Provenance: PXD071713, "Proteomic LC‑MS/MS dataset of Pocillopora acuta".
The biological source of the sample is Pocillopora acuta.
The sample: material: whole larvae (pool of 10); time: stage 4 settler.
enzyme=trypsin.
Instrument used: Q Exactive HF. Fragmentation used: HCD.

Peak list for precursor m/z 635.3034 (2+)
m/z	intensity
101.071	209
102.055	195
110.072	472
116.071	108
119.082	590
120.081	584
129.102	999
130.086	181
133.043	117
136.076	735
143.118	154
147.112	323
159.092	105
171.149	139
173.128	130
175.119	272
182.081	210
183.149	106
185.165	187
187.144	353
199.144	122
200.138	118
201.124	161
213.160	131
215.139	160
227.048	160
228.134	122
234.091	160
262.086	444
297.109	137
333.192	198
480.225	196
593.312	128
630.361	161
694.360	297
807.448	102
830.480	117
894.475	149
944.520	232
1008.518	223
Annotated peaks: 129.10 -> y1-H2O, 130.09 -> y1-NH3, 133.04 -> imm C(cam), 147.11 -> y1, 159.09 -> imm W, 234.09 -> a2, 262.09 -> b2, 333.19 -> y2, 480.23 -> y3, 593.31 -> y4, 630.36 -> y5-CH4SO, 694.36 -> y5, 807.45 -> y6, 830.48 -> y7-CH4SO, 894.48 -> y7, 944.52 -> y8-CH4SO, 1008.52 -> y8
Peptide candidates:
1. TC[Carbamidomethyl]NSITLM[Oxidation]WK, probability 99%
Mods: carbamidomethylation on C2 and oxidation on M8 | Calculated monoisotopic mass: 1268.5893 Da | Protein: Uncharacterized protein (PMEA_00008413, A0AAU9WNB8)